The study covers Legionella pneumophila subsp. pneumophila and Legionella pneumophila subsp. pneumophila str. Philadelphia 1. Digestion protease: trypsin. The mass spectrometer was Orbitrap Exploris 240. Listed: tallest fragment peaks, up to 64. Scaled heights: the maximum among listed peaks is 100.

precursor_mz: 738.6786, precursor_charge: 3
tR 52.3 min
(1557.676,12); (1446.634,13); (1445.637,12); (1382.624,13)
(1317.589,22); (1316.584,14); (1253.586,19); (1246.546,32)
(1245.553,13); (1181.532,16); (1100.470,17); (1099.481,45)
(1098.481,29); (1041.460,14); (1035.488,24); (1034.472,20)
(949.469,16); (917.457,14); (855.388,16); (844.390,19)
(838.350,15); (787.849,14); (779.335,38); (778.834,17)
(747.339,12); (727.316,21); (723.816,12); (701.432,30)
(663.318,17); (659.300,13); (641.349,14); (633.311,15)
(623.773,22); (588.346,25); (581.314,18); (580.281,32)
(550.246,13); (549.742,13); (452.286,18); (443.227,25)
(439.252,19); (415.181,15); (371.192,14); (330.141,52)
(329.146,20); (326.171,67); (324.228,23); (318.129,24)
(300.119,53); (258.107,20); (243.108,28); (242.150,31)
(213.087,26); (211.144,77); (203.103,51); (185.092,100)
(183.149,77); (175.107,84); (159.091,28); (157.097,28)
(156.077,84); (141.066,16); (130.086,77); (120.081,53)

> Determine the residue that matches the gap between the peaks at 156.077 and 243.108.
Observed difference: 87.031. Matching residue: serine (S). Residue mass: 87.032.

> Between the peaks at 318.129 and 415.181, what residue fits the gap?
A residue mass of 97.053, that of proline (P), matches the observed gap of 97.052.

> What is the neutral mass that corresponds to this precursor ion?
2213.014 Da = 3 × (m/z − 1.00728).

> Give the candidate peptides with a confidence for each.
TTDPLLQEAFGWQM(ox)HLSSH
Match confidence: near certain, 98%
Alternatives: none found

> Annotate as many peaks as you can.
imm. F = 120.08 | y1 = 156.08 | imm. W = 159.09 | a2 = 175.11 | int PL-CO = 183.15 | b2-H2O = 185.09 | b2 = 203.10 | int PL = 211.14 | int DP = 213.09 | int LQ = 242.15 | y2 = 243.11 | int QE = 258.11 | b3-H2O = 300.12 | b3 = 318.13 | int PLL = 324.23 | int DPL = 326.17 | int QEA = 329.15 | y3 = 330.14 | int LQE = 371.19 | b4 = 415.18 | int DPLL = 439.25 | y4 = 443.23 | int PLLQ = 452.29 | y9^2+ = 549.74 | y9^2+ iso1 = 550.25 | y5 = 580.28 | b6 = 641.35 | y6-CH4SO = 663.32 | y6 = 727.32 | y13-NH3^2+ = 778.83 | y7-NH3 = 838.35 | y7 = 855.39 | y8 = 1041.46 | y9 = 1098.48 | y10 = 1245.55 | y11 = 1316.58 | y11 iso1 = 1317.59 | y12 = 1445.64 | y12 iso1 = 1446.63